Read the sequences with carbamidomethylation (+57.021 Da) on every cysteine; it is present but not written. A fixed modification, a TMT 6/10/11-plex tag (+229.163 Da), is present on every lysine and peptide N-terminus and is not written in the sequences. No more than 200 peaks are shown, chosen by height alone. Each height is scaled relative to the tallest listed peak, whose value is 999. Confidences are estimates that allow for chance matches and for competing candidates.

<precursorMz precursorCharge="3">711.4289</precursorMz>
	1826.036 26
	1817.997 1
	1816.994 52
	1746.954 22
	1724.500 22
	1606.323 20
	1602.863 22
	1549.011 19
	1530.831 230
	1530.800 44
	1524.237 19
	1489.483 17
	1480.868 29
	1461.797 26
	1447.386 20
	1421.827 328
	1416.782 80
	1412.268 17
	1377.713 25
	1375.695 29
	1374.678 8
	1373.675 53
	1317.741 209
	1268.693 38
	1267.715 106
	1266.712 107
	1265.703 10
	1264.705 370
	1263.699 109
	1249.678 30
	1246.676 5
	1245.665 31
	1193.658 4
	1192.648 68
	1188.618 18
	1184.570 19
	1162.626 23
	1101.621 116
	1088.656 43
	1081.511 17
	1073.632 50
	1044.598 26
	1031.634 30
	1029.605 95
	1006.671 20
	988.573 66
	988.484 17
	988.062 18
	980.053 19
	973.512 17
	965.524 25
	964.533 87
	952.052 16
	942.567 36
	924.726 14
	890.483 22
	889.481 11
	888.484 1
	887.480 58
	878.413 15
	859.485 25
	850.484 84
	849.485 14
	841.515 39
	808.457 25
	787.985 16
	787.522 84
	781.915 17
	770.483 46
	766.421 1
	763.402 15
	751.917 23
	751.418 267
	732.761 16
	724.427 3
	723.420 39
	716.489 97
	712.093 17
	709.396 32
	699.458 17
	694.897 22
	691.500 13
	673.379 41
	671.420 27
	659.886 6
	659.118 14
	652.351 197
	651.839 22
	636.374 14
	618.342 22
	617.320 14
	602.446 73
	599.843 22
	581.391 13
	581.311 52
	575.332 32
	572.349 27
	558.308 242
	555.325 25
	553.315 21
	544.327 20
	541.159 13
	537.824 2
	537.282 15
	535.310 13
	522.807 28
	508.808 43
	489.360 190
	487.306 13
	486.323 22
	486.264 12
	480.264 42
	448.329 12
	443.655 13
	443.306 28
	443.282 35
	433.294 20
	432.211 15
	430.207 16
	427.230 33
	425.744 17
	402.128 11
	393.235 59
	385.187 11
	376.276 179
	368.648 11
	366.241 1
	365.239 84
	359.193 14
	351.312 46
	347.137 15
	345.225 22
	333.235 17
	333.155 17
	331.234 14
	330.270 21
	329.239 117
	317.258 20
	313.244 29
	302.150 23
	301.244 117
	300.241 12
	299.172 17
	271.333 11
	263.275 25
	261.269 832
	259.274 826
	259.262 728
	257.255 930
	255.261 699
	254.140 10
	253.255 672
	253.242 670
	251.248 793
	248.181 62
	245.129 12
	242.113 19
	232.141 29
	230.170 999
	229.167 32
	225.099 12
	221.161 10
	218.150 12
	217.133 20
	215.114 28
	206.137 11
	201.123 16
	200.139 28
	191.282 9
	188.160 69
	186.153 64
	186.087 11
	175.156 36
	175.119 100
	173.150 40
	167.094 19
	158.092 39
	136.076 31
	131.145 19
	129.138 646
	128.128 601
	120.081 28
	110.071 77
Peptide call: VNDKEGPFANILK (prob. 0.90)
Modifications: only the fixed ones
Monoisotopic mass: 2131.2610 Da
Mass error: +1.8 ppm
Share of listed intensity explained: 27%
Bond coverage: 11 of 12
Protein match: Receptor ligand binding region domain-containing protein (MGAL_10B090622, A0A8B6HC44)
Protein's organism: Mytilus galloprovincialis
Order not fixed by the main ion series: K4-E5
Assigned peaks: Imm-F = 120.08, reporter ion = 128.13, reporter ion = 129.14, reporter ion = 131.15, tag ion = 230.17, a1 = 301.24, b1 = 329.24, y1 = 376.28, b2 = 443.28, y2 = 489.36, b5^2+ = 522.81, b3 = 558.31, b7^2+ = 599.84, y3 = 602.45, b8^2+ = 673.38, y4-NH3 = 699.46, y4 = 716.49, y5-NH3 = 770.48, y5 = 787.52, y10^2+ = 787.99, y7 = 1031.63, b5 = 1044.60, a6 = 1073.63, y8 = 1088.66, b6 = 1101.62, b9 = 1416.78, b10 = 1530.83

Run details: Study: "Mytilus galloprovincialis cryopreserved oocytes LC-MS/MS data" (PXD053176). Taxonomy: Mytilus galloprovincialis. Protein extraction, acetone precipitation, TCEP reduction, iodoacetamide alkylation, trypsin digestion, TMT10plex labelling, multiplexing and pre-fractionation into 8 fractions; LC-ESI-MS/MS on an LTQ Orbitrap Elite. Sample details: material: oocytes; multiplexed conditions: seawater control, DMSO 1.5 M, ethylene glycol 1.5 M, each cryoprotectant with flash freezing or monitored slow freezing; fraction: 6. Protease for the digest: trypsin. Instrument = LTQ Orbitrap Elite.